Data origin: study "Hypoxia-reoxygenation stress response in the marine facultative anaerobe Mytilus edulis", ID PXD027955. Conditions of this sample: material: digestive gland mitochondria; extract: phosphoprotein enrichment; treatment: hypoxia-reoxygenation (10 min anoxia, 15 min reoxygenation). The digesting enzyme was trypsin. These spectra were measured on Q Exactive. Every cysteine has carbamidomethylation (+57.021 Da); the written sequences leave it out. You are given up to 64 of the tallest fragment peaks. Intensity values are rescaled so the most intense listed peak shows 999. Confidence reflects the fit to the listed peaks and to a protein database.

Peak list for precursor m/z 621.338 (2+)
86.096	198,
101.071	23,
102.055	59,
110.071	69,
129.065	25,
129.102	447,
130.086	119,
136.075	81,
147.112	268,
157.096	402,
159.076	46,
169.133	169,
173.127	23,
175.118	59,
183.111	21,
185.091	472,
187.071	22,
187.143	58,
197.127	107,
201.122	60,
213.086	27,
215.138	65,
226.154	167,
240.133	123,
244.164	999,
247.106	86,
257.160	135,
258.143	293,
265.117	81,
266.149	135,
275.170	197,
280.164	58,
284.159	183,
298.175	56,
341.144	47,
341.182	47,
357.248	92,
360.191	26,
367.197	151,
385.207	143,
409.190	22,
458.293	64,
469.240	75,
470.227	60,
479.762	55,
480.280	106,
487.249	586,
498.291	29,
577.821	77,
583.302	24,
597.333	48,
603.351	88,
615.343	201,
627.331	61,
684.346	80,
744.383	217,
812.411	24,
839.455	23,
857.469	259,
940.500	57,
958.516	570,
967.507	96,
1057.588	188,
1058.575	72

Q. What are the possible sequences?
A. SPVTLEKPDQK (confidence 0.99)

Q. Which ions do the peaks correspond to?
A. 86.10 [L/I immonium] | 101.07 [Q immonium] | 102.06 [E immonium] | 129.10 [y1-H2O] | 130.09 [y1-NH3] | 147.11 [y1] | 157.10 [a2] | 169.13 [internal-PV-CO] | 173.13 [internal-VT-CO] | 183.11 [internal-VT-H2O] | 185.09 [b2] | 187.14 [internal-TL-CO] | 197.13 [internal-PV] | 201.12 [internal-VT] | 213.09 [internal-PD] | 215.14 [internal-TL] | 226.15 [internal-KP] | 257.16 [y2-H2O] | 258.14 [y2-NH3] | 266.15 [b3-H2O] | 275.17 [y2] | 280.16 [internal-PVT-H2O] | 284.16 [b3] | 298.18 [internal-PVT] | 341.14 [internal-PDQ] | 341.18 [internal-KPD] | 367.20 [b4-H2O] | 385.21 [b4] | 469.24 [y4-H2O] | 470.23 [y4-NH3] | 479.76 [y8++] | 480.28 [b5-H2O] | 487.25 [y4] | 498.29 [b5] | 577.82 [y10++] | 597.33 [y5-H2O] | 615.34 [y5] | 627.33 [b6] | 744.38 [y6] | 839.46 [y7-H2O] | 857.47 [y7] | 940.50 [y8-H2O] | 958.52 [y8] | 967.51 [b9] | 1057.59 [y9]

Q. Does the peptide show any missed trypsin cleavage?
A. No.

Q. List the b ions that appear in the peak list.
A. b2, b3, b4, b5, b6 and b9.

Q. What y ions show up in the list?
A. y1, y2, y4, y5, y6, y7, y8, y9 and y10.

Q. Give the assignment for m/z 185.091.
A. The annotation at m/z 185.091 is b2, which stands for the first 2 residues (SP), charge 1+.